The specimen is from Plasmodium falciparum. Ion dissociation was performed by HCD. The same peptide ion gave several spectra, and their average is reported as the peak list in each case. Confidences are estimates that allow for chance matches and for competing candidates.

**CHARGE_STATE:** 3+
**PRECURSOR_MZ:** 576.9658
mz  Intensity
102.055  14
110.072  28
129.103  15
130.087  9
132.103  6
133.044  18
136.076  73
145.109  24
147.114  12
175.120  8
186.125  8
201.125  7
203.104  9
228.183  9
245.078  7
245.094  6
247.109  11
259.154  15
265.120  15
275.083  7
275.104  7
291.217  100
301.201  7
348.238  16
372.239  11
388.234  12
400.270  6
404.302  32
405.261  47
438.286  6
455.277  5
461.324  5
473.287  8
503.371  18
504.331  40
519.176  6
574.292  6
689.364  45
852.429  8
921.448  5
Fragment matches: 291.217 y1 | 136.076 immonium Y | 405.261 y2 | 689.364 b5 | 504.331 y3 | 145.109 intact tag | 133.044 immonium C(cam) | 259.154 b1 | 388.234 y2-NH3 | 372.239 b2 | 203.104 internal-TT | 852.429 b6 | 473.287 b3 | 275.083 internal-C[Carbamidomethyl]N | 455.277 b3-H2O
Plausible peptides:
#1 [iTRAQ4plex]-NITTDYC[Carbamidomethyl]NVVNK[iTRAQ4plex] | firm
Modified residues: an iTRAQ 4-plex tag on the N-terminus, carbamidomethylation on C7 and an iTRAQ 4-plex tag on K12 | Formula: C68[13C]6H121N19[15N]2O24S | Theoretical neutral mass: 1727.8756 Da | Share of listed intensity explained: 61% | Cleavages seen: 8 of 11